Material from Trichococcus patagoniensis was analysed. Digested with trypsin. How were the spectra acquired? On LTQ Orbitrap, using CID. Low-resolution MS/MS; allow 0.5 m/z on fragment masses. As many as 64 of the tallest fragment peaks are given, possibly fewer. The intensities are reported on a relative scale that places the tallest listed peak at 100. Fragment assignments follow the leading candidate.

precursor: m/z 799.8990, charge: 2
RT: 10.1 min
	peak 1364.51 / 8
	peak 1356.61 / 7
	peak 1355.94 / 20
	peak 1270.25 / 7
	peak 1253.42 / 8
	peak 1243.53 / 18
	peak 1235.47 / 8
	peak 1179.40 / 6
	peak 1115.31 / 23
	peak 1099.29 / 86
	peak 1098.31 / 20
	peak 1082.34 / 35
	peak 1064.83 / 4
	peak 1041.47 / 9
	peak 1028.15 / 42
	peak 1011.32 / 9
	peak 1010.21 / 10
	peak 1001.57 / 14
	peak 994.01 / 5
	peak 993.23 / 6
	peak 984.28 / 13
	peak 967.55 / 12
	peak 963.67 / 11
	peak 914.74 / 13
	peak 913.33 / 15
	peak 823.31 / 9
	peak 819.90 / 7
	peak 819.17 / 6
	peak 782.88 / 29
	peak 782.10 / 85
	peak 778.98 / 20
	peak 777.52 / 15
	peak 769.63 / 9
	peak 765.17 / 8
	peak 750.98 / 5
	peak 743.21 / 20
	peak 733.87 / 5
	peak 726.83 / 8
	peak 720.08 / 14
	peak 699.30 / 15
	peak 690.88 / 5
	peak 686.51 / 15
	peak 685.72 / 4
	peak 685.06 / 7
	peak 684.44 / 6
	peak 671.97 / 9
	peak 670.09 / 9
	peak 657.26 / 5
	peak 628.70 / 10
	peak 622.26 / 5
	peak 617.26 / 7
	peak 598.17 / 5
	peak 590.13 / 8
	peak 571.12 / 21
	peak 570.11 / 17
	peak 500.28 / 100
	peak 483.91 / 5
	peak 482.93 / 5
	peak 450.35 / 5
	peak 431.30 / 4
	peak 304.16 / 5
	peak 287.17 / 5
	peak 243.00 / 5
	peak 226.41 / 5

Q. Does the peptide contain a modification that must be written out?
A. No, none to report.

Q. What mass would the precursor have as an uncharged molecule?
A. Using (m/z − 1.00728) × 2, the mass is 1597.783 Da.

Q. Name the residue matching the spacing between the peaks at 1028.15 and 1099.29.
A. gap=71.14; residue=alanine (A); residue mass=71.04

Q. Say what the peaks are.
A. 500.28 y5; 571.12 y6 +A; 699.30 y7 +Q; 1001.57 y10 +SNT; 1115.31 y11 +N; 1243.53 y12 +Q; 622.26 y12++; 1356.61 y13 +L; 743.21 y14++ +Q; 243.00 b2 +NQ; 598.17 b5 +LQN; 685.06 b6 +S; 1028.15 b9 +NTQ; 1099.29 b10 +A; 1253.42 b12 +PG; 733.87 y14-H2O++; 1082.34 b10-NH3; 1179.40 b11-NH3; 1235.47 b12-H2O; 1364.51 b13-NH3; 570.11 a5; 657.26 a6

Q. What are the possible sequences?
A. NQLQNSNTQAPGQAK (0.99)

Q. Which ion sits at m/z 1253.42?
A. m/z 1253.42 corresponds to b12, i.e. the first 12 residues (NQLQNSNTQAPG), charge 1+.

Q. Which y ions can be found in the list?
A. y5, y6, y7, y10, y11, y12, y13 and y14.